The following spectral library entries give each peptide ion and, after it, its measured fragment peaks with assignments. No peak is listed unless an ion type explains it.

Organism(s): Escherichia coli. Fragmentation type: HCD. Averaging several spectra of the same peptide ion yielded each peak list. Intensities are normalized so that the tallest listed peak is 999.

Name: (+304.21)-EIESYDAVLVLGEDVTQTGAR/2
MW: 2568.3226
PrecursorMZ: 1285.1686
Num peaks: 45
136.077 18 immonium Y
175.120 185 y1
230.115 25 internal-TQ
303.181 64 y3
305.212 73 tag ion
387.202 36 y4-17
404.228 66 y4
406.260 90 a1
415.185 12 internal-LGED
434.256 999 b1
519.346 85 a2
532.289 42 y5
547.341 292 b2
633.339 64 y6
648.391 49 a3
676.385 312 b3
732.407 348 y7
735.423 36 a4
745.403 51 b4-18
763.419 140 b4
847.433 88 y8
898.487 53 a5
908.474 47 b5-18
926.483 67 b5
976.480 26 y9
1033.501 256 y10
1041.511 335 b6
1112.549 232 b7
1146.586 250 y11
1183.619 29 a8
1211.619 225 b8
1245.659 166 y12
1276.181 40 precursor-18^2+
1276.670 83 precursor-17^2+
1324.702 140 b9
1358.743 240 y13
1423.768 101 b10
1457.802 85 y14
1528.851 264 y15
1643.871 111 y16
1806.930 58 y17
1807.933 70 y17 13C
1893.974 116 y18
2023.017 86 y19
2136.083 80 y20
Assignment confidence: 0.99

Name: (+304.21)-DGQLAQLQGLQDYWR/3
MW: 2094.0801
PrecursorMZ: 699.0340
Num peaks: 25
101.072 439 immonium Q
136.077 432 immonium Y
158.094 81 y1-17
159.093 254 immonium W
175.121 448 y1
299.174 56 internal-GQL
305.211 232 tag ion
344.173 93 y2-17
361.200 129 y2
420.240 320 b1
477.262 142 b2
524.266 352 y3
577.326 128 a3
605.322 999 b3
639.288 149 y4
690.407 90 a4
718.408 442 b4
767.348 105 y5
789.448 309 b5
880.435 50 y6
917.513 322 b6
937.458 384 y7
1048.497 104 y8-17
1065.528 161 y8
1178.590 136 y9
Assignment confidence: 0.99

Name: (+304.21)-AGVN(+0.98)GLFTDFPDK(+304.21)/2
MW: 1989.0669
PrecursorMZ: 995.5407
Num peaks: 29
129.103 63 internal-GV-28
157.098 76 internal-GV
213.087 46 internal-PD
305.210 349 tag ion
348.253 95 a1
364.152 58 internal-FTD
376.248 999 b1
433.269 604 b2
451.317 968 y1
504.344 314 a3
532.338 533 b3
566.344 70 y2
647.366 955 b4
663.397 747 y3
704.386 186 b5
789.476 122 a6
810.466 490 y4
817.471 281 b6
925.490 91 y5
964.540 158 b7
1026.537 110 y6
1162.602 57 b9-18
1173.600 66 y7
1180.613 379 b9
1327.681 144 b10
1343.714 251 y9
1458.740 118 y10
1540.776 97 y11-17
1614.822 73 y12
Assignment confidence: 0.99

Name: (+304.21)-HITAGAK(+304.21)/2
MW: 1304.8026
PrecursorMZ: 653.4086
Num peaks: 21
110.072 611 immonium H
305.210 328 tag ion
414.275 382 a1
442.270 999 b1
451.316 363 y1
522.354 84 y2
527.360 94 a2
555.355 268 b2
579.376 249 y3
580.372 87 y3 13C
638.393 95 b3-18
644.401 70 precursor-18^2+
650.413 209 y4
656.404 86 b3
727.438 89 b4
733.449 176 y5-18
751.462 391 y5
784.454 94 b5
827.507 45 a6
855.497 132 b6
864.545 320 y6
Assignment confidence: 0.99